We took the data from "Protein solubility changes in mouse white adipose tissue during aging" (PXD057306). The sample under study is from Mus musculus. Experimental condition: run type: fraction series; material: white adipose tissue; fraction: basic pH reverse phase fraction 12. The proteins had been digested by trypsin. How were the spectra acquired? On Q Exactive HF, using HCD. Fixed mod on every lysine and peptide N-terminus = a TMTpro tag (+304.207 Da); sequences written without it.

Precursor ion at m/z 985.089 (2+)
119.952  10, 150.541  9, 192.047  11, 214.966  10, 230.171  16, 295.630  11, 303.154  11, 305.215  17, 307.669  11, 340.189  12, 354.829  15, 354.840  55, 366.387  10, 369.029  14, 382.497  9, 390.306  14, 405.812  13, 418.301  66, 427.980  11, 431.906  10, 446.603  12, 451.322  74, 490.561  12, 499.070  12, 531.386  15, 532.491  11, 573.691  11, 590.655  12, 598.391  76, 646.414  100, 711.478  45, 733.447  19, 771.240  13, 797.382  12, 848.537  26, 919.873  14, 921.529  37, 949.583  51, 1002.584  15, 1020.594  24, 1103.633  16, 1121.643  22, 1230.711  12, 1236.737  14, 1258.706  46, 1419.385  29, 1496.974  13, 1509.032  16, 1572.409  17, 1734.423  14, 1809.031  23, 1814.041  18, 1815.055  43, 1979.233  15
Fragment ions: tag ion 305.215, a1 390.306, b1 418.301, y1 451.322, b2 531.386, y2 598.391, b3 646.414, y3 711.478, b4 733.447, y4 848.537, b6 921.529, y5 949.583, b7-H2O 1002.584, b7 1020.594, b8-H2O 1103.633, b8 1121.643, a9 1230.711, y8 1236.737, b9 1258.706
Top hit: LLDSSTVTHLFK [confident, 99%]
Modifications: only the fixed ones
Theoretical neutral mass: 1968.1541 Da
Organism: Mus musculus
Neutral mass: 1968.163 Da
Order not shown by the fragments: S5-T6